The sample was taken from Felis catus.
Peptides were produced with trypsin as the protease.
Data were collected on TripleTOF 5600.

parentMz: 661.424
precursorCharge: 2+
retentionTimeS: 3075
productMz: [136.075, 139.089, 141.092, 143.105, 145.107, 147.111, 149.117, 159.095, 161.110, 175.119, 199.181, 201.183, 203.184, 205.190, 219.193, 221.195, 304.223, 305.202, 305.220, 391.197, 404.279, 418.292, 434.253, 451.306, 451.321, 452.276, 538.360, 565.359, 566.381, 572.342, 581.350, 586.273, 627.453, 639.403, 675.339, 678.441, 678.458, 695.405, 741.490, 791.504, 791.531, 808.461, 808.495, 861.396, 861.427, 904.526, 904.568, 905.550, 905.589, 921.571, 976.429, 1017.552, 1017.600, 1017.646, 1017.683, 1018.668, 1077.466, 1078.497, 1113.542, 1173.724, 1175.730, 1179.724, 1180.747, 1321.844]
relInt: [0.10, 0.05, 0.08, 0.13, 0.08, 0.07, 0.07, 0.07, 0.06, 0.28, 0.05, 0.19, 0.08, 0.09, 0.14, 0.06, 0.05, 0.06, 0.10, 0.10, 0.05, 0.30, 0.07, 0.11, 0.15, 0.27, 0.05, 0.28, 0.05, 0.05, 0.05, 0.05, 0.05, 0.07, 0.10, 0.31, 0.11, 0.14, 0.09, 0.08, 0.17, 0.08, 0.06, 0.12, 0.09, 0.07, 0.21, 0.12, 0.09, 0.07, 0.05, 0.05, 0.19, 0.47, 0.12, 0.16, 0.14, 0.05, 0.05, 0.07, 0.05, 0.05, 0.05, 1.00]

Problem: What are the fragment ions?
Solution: 136.08 [immonium Y], 175.12 [y1], 391.20 [YNL internal], 418.29 [b1], 581.35 [b2], 627.45 [y5], 695.41 [b3], 741.49 [y6], 808.50 [b4], 904.57 [y7], 921.57 [b5], 1017.65 [b6-NH3], 1321.84 [p]

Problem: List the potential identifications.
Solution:
- [+304.2054]-LYNLLLLR - confident, 99%

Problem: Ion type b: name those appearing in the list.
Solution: b1, b2, b3, b4 and b5.

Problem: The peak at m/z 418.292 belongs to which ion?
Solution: The ion b1 accounts for m/z 418.292: the first residue (L), charge 1+.

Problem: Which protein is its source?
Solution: Ubiquitin carboxyl-terminal hydrolase (USP15, A0ABI7XK19), residues 635 to 642.